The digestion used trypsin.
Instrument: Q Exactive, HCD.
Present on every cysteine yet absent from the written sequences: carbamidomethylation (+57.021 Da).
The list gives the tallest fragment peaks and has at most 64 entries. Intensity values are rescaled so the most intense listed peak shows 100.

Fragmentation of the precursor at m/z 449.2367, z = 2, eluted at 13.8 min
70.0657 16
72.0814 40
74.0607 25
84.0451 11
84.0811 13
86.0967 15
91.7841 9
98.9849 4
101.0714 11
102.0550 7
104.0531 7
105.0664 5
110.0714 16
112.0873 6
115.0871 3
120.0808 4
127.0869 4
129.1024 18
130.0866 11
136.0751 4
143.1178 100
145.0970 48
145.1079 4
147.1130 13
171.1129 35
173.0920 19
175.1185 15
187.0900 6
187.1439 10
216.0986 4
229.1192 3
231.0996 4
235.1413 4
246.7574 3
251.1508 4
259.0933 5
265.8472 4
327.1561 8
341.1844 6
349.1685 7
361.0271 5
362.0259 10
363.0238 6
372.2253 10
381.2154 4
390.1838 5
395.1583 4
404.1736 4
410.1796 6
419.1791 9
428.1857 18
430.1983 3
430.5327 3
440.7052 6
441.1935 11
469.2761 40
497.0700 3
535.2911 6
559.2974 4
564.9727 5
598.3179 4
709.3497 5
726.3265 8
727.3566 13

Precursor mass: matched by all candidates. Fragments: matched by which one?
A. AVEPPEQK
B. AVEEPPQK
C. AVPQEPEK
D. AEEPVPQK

B, which is AVEEPPQK.

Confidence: 0.99
Fragment annotation: [(147.1130, "y1"), (372.2253, "y3"), (469.2761, "y4"), (235.1413, "y4++"), (598.3179, "y5"), (727.3566, "y6"), (171.1129, "b2"), (129.1024, "y1-H2O"), (130.0866, "y1-NH3"), (709.3497, "y6-H2O"), (143.1178, "a2"), (229.1192, "internal-VE"), (259.0933, "internal-EE"), (70.0657, "imm. P"), (72.0814, "imm. V"), (84.0451, "imm. E-H2O"), (84.0811, "imm. K-NH3"), (101.0714, "imm. Q"), (102.0550, "imm. E")]